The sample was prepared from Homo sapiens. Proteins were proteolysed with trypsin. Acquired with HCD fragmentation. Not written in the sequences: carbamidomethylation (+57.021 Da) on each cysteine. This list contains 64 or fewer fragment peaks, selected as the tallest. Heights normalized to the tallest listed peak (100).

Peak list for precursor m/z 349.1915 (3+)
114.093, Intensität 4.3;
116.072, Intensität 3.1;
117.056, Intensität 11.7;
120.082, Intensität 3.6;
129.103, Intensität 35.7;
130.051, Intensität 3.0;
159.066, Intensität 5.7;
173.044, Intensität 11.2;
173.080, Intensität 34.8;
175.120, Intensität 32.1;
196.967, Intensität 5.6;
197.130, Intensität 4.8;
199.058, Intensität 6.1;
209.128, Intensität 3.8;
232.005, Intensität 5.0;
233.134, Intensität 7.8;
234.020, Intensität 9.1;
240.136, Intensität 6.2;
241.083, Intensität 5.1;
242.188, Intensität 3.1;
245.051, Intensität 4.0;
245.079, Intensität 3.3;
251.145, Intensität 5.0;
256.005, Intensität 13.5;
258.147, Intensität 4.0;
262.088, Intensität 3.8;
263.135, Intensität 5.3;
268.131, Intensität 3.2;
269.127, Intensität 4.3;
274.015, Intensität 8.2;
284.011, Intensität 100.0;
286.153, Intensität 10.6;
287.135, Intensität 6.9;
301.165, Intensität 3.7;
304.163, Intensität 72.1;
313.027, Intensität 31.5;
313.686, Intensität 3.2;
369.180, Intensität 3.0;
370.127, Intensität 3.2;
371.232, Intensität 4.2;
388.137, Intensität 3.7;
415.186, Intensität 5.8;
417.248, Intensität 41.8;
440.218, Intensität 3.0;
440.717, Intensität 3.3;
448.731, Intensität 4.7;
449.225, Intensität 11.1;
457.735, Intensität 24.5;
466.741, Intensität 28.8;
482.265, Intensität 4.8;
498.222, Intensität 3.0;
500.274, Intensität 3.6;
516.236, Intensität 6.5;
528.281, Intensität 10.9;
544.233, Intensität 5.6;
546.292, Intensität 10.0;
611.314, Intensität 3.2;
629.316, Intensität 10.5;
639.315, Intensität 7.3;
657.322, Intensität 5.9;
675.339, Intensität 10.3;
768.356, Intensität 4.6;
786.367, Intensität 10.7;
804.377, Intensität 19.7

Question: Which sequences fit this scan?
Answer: LKEEEIER
Estimated probability: 98%
Could also be: none close

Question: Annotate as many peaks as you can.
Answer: 175.120 is y1; 209.128 is y3²⁺; 240.136 is internal-KE-H2O; 242.188 is b2; 258.147 is internal-KE; 286.153 is y2-H2O; 287.135 is y2-NH3; 304.163 is y2; 370.127 is internal-EEE-H2O; 371.232 is b3; 388.137 is internal-EEE; 417.248 is y3; 457.735 is y7-H2O²⁺; 466.741 is y7²⁺; 482.265 is b4-H2O; 500.274 is b4; 516.236 is internal-KEEE; 528.281 is y4-H2O; 546.292 is y4; 611.314 is b5-H2O; 629.316 is b5; 657.322 is y5-H2O; 675.339 is y5; 786.367 is y6-H2O; 804.377 is y6